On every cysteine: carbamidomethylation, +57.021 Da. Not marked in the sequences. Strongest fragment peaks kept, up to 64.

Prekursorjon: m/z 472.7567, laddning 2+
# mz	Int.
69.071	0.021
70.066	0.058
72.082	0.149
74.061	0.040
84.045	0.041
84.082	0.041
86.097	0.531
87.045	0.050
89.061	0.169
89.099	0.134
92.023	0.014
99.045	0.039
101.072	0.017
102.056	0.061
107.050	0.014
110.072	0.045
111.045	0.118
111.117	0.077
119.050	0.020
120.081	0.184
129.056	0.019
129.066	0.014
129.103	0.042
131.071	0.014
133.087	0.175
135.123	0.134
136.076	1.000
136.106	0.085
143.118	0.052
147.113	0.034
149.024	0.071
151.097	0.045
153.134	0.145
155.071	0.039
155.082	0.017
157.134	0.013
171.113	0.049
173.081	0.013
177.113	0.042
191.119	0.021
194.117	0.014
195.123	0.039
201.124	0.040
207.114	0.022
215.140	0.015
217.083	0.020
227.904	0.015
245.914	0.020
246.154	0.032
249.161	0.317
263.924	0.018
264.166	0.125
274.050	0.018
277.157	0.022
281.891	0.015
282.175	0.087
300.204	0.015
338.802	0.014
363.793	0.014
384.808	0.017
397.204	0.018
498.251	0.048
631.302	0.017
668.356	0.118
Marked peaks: y1 = 153.134, y2 = 282.175, y3 = 397.204, y4 = 498.251, y6 = 668.356, b2 = 277.157, y1-H2O = 135.123, y1-NH3 = 136.106, y2-H2O = 264.166, a2 = 249.161, GL-CO internal = 143.118, GL internal = 171.113, LT internal = 215.140, TD internal = 217.083, immonium T = 74.061, immonium E-H2O = 84.045, immonium L/I = 86.097, immonium E = 102.056, immonium Y = 136.076
Plausible peptides:
#1 LYGLTDEK(+6.02): firm
PTMs: a heavy SILAC label on K8
Formula: C36[13C]6H67N9O15
Precursor error: +3.2 ppm
Explained intensity: 59%
Backbone bonds with an ion: 5 of 7
From protein: Isoform 2 of cAMP and cAMP-inhibited cGMP 3',5'-cyclic phosphodiesterase 10A (Pde10a, Q8CA95-2)
Residues: 4-11
Organism: Mus musculus
Precursor neutral mass: 943.499 Da
Order not fixed by the main ion series: L1-Y2, G3-L4

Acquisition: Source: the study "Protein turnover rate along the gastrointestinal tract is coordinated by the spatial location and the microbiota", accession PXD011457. Sampled organism(s): Mus musculus. Proteins were cut into peptides with trypsin. Fragmentation was done with HCD.